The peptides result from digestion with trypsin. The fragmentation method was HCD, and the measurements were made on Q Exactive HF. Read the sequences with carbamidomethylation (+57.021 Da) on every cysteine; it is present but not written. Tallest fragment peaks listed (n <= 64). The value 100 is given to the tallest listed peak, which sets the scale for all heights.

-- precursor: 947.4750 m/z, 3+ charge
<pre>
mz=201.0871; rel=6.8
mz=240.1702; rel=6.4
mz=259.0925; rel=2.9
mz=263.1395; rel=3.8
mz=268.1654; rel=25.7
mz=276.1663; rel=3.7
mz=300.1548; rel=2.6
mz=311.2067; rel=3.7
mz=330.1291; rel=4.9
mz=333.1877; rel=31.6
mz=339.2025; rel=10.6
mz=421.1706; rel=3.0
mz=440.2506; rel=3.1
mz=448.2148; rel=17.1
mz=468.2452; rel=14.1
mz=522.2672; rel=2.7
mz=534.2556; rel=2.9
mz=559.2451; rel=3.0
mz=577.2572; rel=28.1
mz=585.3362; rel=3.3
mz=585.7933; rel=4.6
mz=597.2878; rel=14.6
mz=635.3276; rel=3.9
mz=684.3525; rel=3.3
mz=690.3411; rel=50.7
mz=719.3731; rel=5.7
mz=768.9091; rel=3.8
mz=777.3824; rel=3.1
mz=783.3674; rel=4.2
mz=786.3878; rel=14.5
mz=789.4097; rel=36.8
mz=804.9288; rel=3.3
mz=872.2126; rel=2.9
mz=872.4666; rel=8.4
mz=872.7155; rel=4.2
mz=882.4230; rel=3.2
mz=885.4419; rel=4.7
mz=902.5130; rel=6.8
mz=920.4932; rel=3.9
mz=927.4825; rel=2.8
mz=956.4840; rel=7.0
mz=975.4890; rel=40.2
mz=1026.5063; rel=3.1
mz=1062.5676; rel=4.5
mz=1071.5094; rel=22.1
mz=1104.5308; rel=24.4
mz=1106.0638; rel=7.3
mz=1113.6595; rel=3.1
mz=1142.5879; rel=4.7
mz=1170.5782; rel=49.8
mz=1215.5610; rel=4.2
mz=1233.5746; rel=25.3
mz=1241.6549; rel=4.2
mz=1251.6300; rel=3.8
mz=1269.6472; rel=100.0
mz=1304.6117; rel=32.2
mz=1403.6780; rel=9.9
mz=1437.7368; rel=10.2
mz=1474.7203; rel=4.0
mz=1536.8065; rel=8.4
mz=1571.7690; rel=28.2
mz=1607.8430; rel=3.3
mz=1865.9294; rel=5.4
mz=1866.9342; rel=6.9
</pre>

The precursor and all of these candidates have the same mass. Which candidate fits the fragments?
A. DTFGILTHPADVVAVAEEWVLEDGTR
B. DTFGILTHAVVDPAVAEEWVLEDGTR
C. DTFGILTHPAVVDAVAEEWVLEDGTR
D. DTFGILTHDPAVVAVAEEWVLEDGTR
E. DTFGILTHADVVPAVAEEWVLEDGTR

The answer is E, DTFGILTHADVVPAVAEEWVLEDGTR. Match counts for b and y ions: 22 for A, 27 for B, 22 for C, 23 for D and 30 for E.

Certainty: 0.99
Annotated peaks: 201.0871 = AE internal, 259.0925 = EE internal, 268.1654 = VPA internal, 276.1663 = y2, 300.1548 = VAE internal, 330.1291 = AEE internal, 333.1877 = y3, 339.2025 = PAVA internal, 421.1706 = b4, 448.2148 = y4, 468.2452 = PAVAE internal, 534.2556 = b5, 559.2451 = y5-18, 577.2572 = y5, 585.7933 = b11(2+), 597.2878 = PAVAEE internal, 635.3276 = b12(2+), 690.3411 = y6, 719.3731 = b14(2+), 768.9091 = b15(2+), 777.3824 = y14-18(2+), 786.3878 = y14(2+), 789.4097 = y7, 885.4419 = b8, 956.4840 = b9, 975.4890 = y8, 1026.5063 = b19(2+), 1071.5094 = b10, 1104.5308 = y9, 1142.5879 = a11, 1170.5782 = b11, 1215.5610 = y10-18, 1233.5746 = y10, 1241.6549 = a12, 1251.6300 = b12-18, 1269.6472 = b12, 1304.6117 = y11, 1403.6780 = y12, 1437.7368 = b14, 1474.7203 = y13, 1536.8065 = b15, 1571.7690 = y14, 1607.8430 = b16, 1865.9294 = b18, 1866.9342 = y17-18